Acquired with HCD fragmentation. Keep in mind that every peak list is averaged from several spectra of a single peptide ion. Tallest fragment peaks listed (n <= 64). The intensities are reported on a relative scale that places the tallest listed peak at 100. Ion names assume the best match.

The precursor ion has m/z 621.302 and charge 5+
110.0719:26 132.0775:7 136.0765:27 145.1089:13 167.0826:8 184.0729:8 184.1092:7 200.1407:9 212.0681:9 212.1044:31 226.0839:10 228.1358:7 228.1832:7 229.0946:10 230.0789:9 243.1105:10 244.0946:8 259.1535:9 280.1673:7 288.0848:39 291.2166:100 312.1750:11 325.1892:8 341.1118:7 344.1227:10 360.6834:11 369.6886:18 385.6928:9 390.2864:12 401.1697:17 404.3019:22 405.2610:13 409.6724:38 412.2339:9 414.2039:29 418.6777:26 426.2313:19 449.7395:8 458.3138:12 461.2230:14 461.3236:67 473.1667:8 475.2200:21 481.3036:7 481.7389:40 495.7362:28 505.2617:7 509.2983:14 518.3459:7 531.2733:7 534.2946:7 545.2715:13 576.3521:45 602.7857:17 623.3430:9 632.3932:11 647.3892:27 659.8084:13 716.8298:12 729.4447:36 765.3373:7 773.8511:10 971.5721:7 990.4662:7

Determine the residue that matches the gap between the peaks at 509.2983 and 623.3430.
The residue mass of asparagine (N) is 114.0429, which matches the gap of 114.0447.

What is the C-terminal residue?
That is lysine (K).

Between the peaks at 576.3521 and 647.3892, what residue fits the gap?
Here the gap is 71.0371, a match for alanine (A) with its residue mass of 71.0371.

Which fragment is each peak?
immonium H 110.07
immonium Y 136.08
intact tag 145.11
int. PN-CO 184.11
int. NI-CO 200.14
int. PN 212.10
int. NI 228.14
int. NN 229.09
int. DN 230.08
int. NQ 243.11
int. QD 244.09
b(1) 259.15
y(4)-NH3++ 280.17
y(1) 291.22
b(4)++ 312.18
int. PNL 325.19
int. DNN 344.12
b(5)++ 385.69
y(2) 404.30
b(6)++ 414.20
y(3) 461.32
int. NQDD 473.17
a(3) 481.30
b(7)++ 495.74
b(3) 509.30
b(8)++ 545.27
y(4) 576.35
b(9)++ 602.79
b(4) 623.34
y(5) 647.39
b(10)++ 659.81
b(11)++ 716.83
b(12)-NH3++ 765.34
b(12)++ 773.85
y(8) 971.57
b(7) 990.47

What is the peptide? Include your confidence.
(itraq4)-NIHNM(ox)GYVDNNNINQDDPNLADGLK(itraq4) - 0.99

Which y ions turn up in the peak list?
y1, y2, y3, y4, y5 and y8.